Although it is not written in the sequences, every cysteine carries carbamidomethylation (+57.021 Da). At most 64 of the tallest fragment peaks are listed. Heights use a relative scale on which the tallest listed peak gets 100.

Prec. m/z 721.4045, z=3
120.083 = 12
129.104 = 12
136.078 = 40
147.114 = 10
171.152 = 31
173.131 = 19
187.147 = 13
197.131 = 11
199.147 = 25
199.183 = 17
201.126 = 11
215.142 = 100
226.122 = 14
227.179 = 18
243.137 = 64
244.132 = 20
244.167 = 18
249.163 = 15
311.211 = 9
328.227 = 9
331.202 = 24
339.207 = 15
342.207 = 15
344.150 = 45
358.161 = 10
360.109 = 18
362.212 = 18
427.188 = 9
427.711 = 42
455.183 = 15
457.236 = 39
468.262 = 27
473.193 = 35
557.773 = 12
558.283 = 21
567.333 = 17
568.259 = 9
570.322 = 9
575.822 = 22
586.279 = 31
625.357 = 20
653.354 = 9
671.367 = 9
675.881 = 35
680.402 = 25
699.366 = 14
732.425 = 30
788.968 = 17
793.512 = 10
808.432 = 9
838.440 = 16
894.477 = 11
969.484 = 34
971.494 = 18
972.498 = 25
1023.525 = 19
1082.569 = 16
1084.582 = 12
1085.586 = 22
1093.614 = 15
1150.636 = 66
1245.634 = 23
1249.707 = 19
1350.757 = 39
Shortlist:
- IEDDLLITVGGNEILVHSPK (99%)
PTMs: none; Elemental formula: C96H160N24O32; Monoisotopic mass: 2161.1630 Da; Taxon: Carnobacterium maltaromaticum; Stretches of unproven order: I1-E2, G11-L15
Assigned peaks: 215.142 a2, 1150.636 y11, 243.137 b2, 344.150 int DDL, 1350.757 y13, 457.236 int DDLL, 675.881 y13²⁺, 473.193 b4, 586.279 b5, 732.425 y14²⁺, 468.262 y4, 331.202 y3, 575.822 y11²⁺, 558.283 a5, 625.357 y12²⁺, 1249.707 y12, 173.131 int TV-CO, 244.167 y2, 227.179 int LL, 360.109 int EDD, 788.968 y15²⁺, 567.333 y5, 199.183 int LL-CO, 342.207 int DLL, 1093.614 y10, 455.183 b4-H2O, 226.122 y4-NH3²⁺, 699.366 b6, 129.104 y1-H2O, 201.126 int TV, 147.114 y1, 358.161 b3, 328.227 int LIT, 671.367 a6
Probably mixed in: AATILYNAFDTIK, charge 2, m/z 720.90; its peaks: 244.132 b3, 808.432 y7, 971.494 y8, 1084.582 y9

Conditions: Experimental condition: material: bacterial cells; medium: meat simulation medium; time: exponential growth phase. Digestion was done with trypsin. The instrument in this experiment was Q Exactive HF-X; ions were fragmented by HCD.